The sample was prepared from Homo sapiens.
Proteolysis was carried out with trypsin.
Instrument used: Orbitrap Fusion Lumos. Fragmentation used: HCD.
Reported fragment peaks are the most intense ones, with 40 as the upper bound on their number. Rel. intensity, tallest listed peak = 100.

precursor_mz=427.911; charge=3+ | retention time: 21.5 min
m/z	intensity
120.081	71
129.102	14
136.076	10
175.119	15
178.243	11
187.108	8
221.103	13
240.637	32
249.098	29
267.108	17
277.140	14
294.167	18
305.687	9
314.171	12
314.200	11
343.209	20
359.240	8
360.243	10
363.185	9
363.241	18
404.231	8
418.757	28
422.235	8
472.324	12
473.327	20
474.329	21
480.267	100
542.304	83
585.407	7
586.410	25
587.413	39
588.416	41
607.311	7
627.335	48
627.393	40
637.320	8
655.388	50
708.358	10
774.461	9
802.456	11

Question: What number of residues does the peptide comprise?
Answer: 11 amino acid residues.

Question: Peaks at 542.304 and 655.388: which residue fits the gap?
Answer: The two peaks differ by 113.084; this matches leucine or isoleucine (L/I), residue mass 113.084.

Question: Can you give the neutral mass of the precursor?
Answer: 1280.711 Da, obtained as 3 × (m/z − 1.00728).

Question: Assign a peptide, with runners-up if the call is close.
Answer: LRTGNLFHRPA
ID confidence: 0.99
Not ruled out: nothing close

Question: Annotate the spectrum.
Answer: 120.081 F immonium | 187.108 y(2) | 240.637 y(4)^2+ | 294.167 int. HR | 314.171 y(5)^2+ | 343.209 y(3) | 422.235 precursor-NH3^3+ | 480.267 y(4) | 542.304 b(5) | 627.335 y(5) | 627.393 a(6) | 655.388 b(6) | 774.461 a(7) | 802.456 b(7)

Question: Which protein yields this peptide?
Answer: Proline dehydrogenase 1, mitochondrial (PRODH, O43272), residues 590 to 600.

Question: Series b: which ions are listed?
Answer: b5, b6 and b7.

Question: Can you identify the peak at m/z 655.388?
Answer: Ion b(6) is the peak at m/z 655.388: the first 6 residues (LRTGNL), charge 1+.